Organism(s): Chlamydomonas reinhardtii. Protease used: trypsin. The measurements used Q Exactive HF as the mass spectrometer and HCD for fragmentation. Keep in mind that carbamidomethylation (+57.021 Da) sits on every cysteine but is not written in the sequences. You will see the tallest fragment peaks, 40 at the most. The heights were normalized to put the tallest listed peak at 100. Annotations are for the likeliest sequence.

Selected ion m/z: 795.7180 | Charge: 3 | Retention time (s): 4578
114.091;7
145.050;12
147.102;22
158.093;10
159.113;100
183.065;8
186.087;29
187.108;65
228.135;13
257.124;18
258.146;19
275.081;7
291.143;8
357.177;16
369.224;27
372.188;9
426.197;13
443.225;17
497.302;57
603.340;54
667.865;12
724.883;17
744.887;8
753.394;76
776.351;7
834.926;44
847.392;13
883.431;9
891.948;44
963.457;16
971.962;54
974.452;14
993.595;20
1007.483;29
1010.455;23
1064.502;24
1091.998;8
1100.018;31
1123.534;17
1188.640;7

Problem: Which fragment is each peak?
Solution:
m/z 369.22: y3
m/z 993.60: y9
m/z 497.30: y9 2+
m/z 603.34: y11 2+
m/z 667.87: y12 2+
m/z 724.88: y13 2+
m/z 753.39: y14 2+
m/z 834.93: y15 2+
m/z 891.95: y16 2+
m/z 971.96: y17 2+
m/z 1007.48: y18 2+
m/z 1064.50: y19 2+
m/z 1100.02: y20 2+
m/z 187.11: b2
m/z 258.15: b3
m/z 372.19: b4
m/z 443.23: b5
m/z 158.09: y1-NH3
m/z 1188.64: y11-NH3
m/z 744.89: y14-NH3 2+
m/z 883.43: y16-NH3 2+
m/z 963.46: y17-NH3 2+
m/z 426.20: b5-NH3
m/z 159.11: a2
m/z 186.09: int(AN)
m/z 228.14: int(QV)
m/z 257.12: int(ANA)
m/z 275.08: int(CN)

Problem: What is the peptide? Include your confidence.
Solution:
1. SVANACNYGNEPDAGQVLRPPR | near certain

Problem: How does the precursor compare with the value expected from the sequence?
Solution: The mass error is +1.3 ppm, as the calculated m/z is 795.7170.

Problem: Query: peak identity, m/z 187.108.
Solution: The peak at m/z 187.108 is assigned to b2, which represents the first 2 residues (SV), charge 1+.